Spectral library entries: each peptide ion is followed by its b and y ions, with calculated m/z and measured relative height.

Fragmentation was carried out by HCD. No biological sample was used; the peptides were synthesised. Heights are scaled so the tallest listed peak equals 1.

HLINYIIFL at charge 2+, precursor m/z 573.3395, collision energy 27
132.1019 (int. 0.09) y1+
251.1503 (int. 0.08) b2+
279.1703 (int. 0.82) y2+
364.2343 (int. 0.08) b3+
377.7159 (int. 0.13) b6++
478.2773 (int. 0.11) b4+
641.3406 (int. 0.59) b5+
754.4246 (int. 1.00) b6+
867.5087 (int. 0.79) b7+
1014.5771 (int. 0.12) b8+

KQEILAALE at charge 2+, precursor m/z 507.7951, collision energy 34
148.0604 (int. 1.00) y1+
257.1608 (int. 0.04) b2+
261.1445 (int. 0.55) y2+
306.6894 (int. 0.03) b5++
332.1816 (int. 0.03) y3+
342.2080 (int. 0.08) b6++
377.7265 (int. 0.02) b7++
386.2034 (int. 0.06) b3+
403.2187 (int. 0.02) y4+
499.2875 (int. 0.12) b4+
612.3715 (int. 0.18) b5+
683.4086 (int. 0.40) b6+
754.4457 (int. 0.72) b7+
867.5298 (int. 0.08) b8+

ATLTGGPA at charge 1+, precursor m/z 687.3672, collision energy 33
173.0921 (int. 0.07) b2+
187.1077 (int. 1.00) y2+
244.1292 (int. 0.35) y3+
286.1761 (int. 0.03) b3+
301.1506 (int. 0.14) y4+
387.2238 (int. 0.16) b4+
402.1983 (int. 0.29) y5+
444.2453 (int. 0.05) b5+
501.2667 (int. 0.11) b6+
515.2824 (int. 0.08) y6+

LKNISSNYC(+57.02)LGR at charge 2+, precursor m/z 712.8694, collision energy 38
175.1190 (int. 0.79) y1+
232.1404 (int. 0.16) y2+
242.1863 (int. 0.34) b2+
345.2245 (int. 0.05) y3+
356.2292 (int. 0.37) b3+
505.2551 (int. 0.09) y4+
656.3273 (int. 0.06) y11++
668.3185 (int. 0.08) y5+
782.3614 (int. 0.10) y6+
869.3934 (int. 0.32) y7+
956.4254 (int. 0.98) y8+
1069.5095 (int. 0.51) y9+
1183.5525 (int. 1.00) y10+

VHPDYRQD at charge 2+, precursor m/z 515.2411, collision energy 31
237.1346 (int. 0.65) b2+
397.1774 (int. 0.06) y6++
465.7068 (int. 0.16) y7++
581.2678 (int. 0.28) y4+
696.2947 (int. 0.02) y5+
793.3475 (int. 1.00) y6+

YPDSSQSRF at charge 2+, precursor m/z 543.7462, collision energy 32
261.1234 (int. 0.06) b2+
322.1874 (int. 0.01) y2+
376.1503 (int. 0.04) b3+
409.2194 (int. 0.06) y3+
461.2067 (int. 0.01) b8++
462.2145 (int. 1.00) y8++
463.1823 (int. 0.01) b4+
537.2780 (int. 0.07) y4+
624.3100 (int. 0.14) y5+
711.3420 (int. 0.42) y6+
826.3690 (int. 0.68) y7+
923.4218 (int. 0.34) y8+

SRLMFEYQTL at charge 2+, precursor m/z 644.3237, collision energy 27
132.1019 (int. 0.13) y1+
233.1496 (int. 0.61) y2+
244.1404 (int. 0.05) b2+
357.2245 (int. 0.02) b3+
361.2082 (int. 0.05) y3+
382.6916 (int. 0.05) b6++
464.2233 (int. 0.14) b7++
488.2650 (int. 0.15) b4+
524.2715 (int. 0.03) y4+
528.2526 (int. 0.08) b8++
578.7764 (int. 0.26) b9++
635.3334 (int. 0.69) b5+
764.3760 (int. 0.81) b6+
927.4393 (int. 0.60) b7+
1044.5071 (int. 0.02) y8+
1055.4979 (int. 1.00) b8+
1156.5455 (int. 0.14) b9+

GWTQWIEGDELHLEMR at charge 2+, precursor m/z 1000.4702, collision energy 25
435.2020 (int. 0.25) y3+
659.2936 (int. 0.50) b5+
685.3450 (int. 0.50) y5+
828.3959 (int. 0.25) y13++
878.9198 (int. 0.75) y14++
1099.5200 (int. 0.75) y9+
1228.5626 (int. 1.00) y10+
1341.6467 (int. 0.75) y11+

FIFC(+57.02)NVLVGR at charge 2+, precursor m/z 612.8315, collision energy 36
175.1190 (int. 0.15) y1+
232.1404 (int. 0.13) y2+
261.1598 (int. 0.23) b2+
331.2088 (int. 0.13) y3+
444.2929 (int. 0.21) y4+
543.3613 (int. 0.12) y5+
657.4042 (int. 0.33) y6+
817.4349 (int. 0.46) y7+
964.5033 (int. 1.00) y8+
1077.5874 (int. 0.05) y9+

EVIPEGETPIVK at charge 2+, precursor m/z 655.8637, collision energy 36
147.1128 (int. 0.11) y1+
229.1183 (int. 1.00) b2+
246.1812 (int. 0.22) y2+
342.2024 (int. 0.02) b3+
359.2653 (int. 0.03) y3+
456.3181 (int. 0.80) y4+
485.2662 (int. 0.50) y9++
557.3657 (int. 0.20) y5+
686.4083 (int. 0.02) y6+
743.4298 (int. 0.52) y7+
872.4724 (int. 0.40) y8+
969.5251 (int. 0.96) y9+
1082.6093 (int. 0.02) y10+

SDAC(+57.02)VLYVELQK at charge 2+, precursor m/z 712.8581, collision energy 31
147.1128 (int. 0.08) y1+
203.0663 (int. 0.27) b2+
274.1034 (int. 0.22) b3+
275.1714 (int. 0.13) y2+
388.2554 (int. 0.24) y3+
434.1340 (int. 0.20) b4+
517.2980 (int. 0.30) y4+
533.2025 (int. 0.15) b5+
576.3101 (int. 0.03) y9++
616.3665 (int. 0.30) y5+
646.2865 (int. 0.04) b6+
779.4298 (int. 0.70) y6+
809.3498 (int. 0.01) b7+
892.5139 (int. 1.00) y7+
991.5823 (int. 0.47) y8+
1151.6129 (int. 0.15) y9+
1222.6500 (int. 0.06) y10+

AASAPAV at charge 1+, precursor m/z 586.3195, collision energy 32
118.0863 (int. 0.01) y1+
143.0815 (int. 0.05) b2+
189.1234 (int. 0.04) y2+
230.1135 (int. 0.10) b3+
286.1761 (int. 1.00) y3+
301.1506 (int. 0.04) b4+
357.2133 (int. 0.06) y4+
398.2034 (int. 0.03) b5+
469.2405 (int. 0.04) b6+

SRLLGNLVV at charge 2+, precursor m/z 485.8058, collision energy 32
118.0863 (int. 0.09) y1+
217.1547 (int. 0.10) y2+
321.1901 (int. 0.05) b6++
357.2245 (int. 0.01) b3+
377.7321 (int. 0.06) b7++
470.3085 (int. 0.04) b4+
527.3300 (int. 0.03) b5+
641.3729 (int. 0.83) b6+
727.4713 (int. 0.17) y7+
754.4570 (int. 1.00) b7+
853.5254 (int. 0.12) b8+

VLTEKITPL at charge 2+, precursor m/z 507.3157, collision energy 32
132.1019 (int. 0.21) y1+
213.1598 (int. 0.42) b2+
229.1547 (int. 1.00) y2+
314.2074 (int. 0.07) b3+
330.2024 (int. 0.16) y3+
571.3813 (int. 0.10) y5+
684.4291 (int. 0.08) b6+
700.4240 (int. 0.07) y6+
785.4767 (int. 0.17) b7+
801.4716 (int. 0.55) y7+
914.5557 (int. 0.07) y8+